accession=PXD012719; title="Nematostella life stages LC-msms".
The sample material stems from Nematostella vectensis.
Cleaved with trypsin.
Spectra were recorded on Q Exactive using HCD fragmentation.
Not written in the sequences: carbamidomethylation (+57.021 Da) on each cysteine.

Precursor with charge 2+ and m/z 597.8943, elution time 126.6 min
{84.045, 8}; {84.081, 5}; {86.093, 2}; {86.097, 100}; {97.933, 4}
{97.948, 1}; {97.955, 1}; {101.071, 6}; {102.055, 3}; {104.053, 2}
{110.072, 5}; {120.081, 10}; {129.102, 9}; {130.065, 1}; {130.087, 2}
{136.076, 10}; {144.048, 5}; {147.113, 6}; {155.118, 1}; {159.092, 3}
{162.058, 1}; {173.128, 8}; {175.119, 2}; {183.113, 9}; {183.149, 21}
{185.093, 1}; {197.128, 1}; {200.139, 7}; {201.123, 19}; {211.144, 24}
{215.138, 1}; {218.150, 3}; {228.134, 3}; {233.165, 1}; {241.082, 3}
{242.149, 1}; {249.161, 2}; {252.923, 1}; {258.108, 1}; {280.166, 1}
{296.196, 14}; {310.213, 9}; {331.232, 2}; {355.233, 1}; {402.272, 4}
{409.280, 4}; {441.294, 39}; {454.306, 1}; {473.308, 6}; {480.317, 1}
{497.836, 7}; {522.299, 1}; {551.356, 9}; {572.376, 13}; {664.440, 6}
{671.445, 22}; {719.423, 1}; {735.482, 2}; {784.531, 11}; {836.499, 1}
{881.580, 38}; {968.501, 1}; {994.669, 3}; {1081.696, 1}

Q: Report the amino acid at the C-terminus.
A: K, that is, lysine.

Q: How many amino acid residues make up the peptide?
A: Peptide length = 12 residues.

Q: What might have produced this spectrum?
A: LSLPLVVAALAK
How sure: almost certain
Not ruled out: none found

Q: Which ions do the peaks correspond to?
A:
ion	m/z
Imm-K-NH3	84.081
Imm-L/I	86.097
y1-H2O	129.102
y1-NH3	130.087
y1	147.113
a2	173.128
b2-H2O	183.113
LP-CO internal	183.149
y2-H2O	200.139
b2	201.123
LP internal	211.144
y2	218.150
VAA internal	242.149
b3-H2O	296.196
PLV internal	310.213
y3	331.232
VAAL internal	355.233
y4	402.272
PLVV internal	409.280
y9^2	441.294
y5	473.308
PLVVA internal	480.317
y10^2	497.836
PLVVAA internal	551.356
y6	572.376
y7	671.445
y8	784.531
y9	881.580
y10	994.669
y11	1081.696

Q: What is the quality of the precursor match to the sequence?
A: Theoretical m/z 597.8946; mass error -0.6 ppm.

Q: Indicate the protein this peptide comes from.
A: BIG2 domain-containing protein (NEMVEDRAFT_v1g243793, A7S9N9), residues 242 to 253.

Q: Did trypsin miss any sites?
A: No site was missed.

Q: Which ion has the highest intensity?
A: m/z: 86.097 | Ion: Imm-L/I | Description: the immonium ion of leucine or isoleucine